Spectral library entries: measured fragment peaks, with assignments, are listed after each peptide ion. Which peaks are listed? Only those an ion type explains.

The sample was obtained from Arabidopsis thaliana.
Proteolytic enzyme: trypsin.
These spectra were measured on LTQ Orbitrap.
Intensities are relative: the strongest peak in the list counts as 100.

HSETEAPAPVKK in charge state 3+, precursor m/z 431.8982
110.071	8 immonium H
129.102	100 y1-H2O
130.086	33 y1-NH3
147.112	31 y1
275.207	13 y2
320.217	8 y6²⁺
437.185	12 b4-H2O
455.187	10 b4
471.329	25 y4
566.220	9 b5-H2O
584.231	25 b5
639.424	20 y6
655.269	13 b6
How sure: very high

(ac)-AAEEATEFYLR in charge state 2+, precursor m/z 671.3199
173.092	23 internal AT
175.119	35 y1
185.092	33 b2
201.087	75 internal AE
259.093	27 internal EE
314.134	46 b3
330.130	19 internal AEE
443.177	25 b4
451.268	26 y3
598.338	30 y4
727.375	37 y5
828.424	82 y6
899.460	100 y7
1028.500	79 y8
How sure: very high